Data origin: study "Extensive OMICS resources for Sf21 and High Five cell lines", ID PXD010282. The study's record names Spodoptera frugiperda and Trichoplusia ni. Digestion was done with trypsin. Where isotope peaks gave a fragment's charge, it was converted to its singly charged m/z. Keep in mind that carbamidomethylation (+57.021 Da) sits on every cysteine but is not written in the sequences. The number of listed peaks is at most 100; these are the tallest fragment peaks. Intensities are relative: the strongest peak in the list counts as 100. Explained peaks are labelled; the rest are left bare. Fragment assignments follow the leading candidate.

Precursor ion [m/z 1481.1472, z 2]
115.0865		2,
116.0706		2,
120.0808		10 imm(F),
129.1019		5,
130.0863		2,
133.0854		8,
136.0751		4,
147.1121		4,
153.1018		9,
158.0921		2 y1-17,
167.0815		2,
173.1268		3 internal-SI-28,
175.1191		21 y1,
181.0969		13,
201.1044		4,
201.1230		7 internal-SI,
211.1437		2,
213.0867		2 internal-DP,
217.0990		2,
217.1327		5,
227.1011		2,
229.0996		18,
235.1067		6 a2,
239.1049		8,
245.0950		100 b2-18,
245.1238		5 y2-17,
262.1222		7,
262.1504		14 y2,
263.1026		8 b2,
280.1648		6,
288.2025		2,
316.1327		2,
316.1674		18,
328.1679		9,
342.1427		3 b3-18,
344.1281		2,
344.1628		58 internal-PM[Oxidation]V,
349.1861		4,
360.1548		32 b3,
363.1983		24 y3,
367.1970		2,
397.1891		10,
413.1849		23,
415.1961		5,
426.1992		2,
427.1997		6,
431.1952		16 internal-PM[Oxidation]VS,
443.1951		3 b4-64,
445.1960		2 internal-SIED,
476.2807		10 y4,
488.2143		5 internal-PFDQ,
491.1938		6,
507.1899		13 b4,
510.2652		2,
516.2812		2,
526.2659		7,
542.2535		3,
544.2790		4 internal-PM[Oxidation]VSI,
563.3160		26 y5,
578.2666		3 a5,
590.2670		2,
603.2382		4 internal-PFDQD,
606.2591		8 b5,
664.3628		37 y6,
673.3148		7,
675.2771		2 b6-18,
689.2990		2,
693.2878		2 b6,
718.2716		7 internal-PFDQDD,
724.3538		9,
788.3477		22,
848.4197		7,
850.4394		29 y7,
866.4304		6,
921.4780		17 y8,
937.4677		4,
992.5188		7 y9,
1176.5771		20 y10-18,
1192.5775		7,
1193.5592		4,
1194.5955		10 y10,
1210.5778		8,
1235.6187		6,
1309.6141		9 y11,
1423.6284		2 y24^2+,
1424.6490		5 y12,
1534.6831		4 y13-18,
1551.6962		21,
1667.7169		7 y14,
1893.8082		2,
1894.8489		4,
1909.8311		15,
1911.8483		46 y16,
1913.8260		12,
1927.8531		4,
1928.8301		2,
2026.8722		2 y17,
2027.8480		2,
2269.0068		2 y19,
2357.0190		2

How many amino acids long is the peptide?
Residue count: 25.

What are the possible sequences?
DFPM[Oxidation]VSIEDPFDQDDW[Oxidation]AAWTSLTSR
Est. probability: 90%
Other possibilities: none found